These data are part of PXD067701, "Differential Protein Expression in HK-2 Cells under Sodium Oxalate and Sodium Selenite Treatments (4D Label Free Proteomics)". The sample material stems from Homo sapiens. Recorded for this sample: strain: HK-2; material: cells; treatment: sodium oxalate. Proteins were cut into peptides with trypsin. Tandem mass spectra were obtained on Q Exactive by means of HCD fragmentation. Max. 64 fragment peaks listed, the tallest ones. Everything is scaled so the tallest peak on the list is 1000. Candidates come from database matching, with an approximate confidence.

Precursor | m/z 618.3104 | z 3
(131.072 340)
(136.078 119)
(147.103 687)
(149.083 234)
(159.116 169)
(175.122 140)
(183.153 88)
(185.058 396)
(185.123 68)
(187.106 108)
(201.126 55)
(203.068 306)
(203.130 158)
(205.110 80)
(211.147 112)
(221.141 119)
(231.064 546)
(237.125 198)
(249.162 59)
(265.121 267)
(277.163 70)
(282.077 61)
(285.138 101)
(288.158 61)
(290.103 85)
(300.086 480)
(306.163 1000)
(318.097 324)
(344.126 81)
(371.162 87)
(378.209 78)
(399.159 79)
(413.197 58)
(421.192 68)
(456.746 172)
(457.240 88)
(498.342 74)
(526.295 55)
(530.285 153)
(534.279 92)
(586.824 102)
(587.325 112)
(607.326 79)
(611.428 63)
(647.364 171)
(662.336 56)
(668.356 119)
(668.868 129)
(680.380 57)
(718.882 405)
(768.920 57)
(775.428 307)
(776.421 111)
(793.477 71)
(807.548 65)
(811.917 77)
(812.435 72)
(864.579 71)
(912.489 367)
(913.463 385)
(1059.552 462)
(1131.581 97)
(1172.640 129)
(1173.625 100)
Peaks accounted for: 136.078 [imm(Y)]; 175.122 [y1]; 201.126 [internal VT]; 203.068 [a2]; 231.064 [b2]; 237.125 [internal TY-28]; 265.121 [internal TY]; 285.138 [internal FH]; 288.158 [internal SVT]; 290.103 [a3]; 300.086 [b3-18]; 306.163 [y2]; 318.097 [b3]; 378.209 [internal TYI]; 399.159 [b4-18]; 413.197 [internal FHQ]; 421.192 [y3]; 456.746 [y7^2+]; 530.285 [y8^2+]; 534.279 [y4]; 586.824 [y9^2+]; 587.325 [y9^2+ M+1]; 647.364 [y5]; 668.356 [y10^2+]; 718.882 [y11^2+]; 775.428 [y6]; 912.489 [y7]; 1059.552 [y8]; 1172.640 [y9]
Ranked matches:
1. DDSVTYIFHQLLDMR - very high
Modifications: none
Cleavages seen: 13 of 14
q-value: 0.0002
From protein: Large ribosomal subunit protein mL38 (MRPL38, Q96DV4)
Protein's organism: Homo sapiens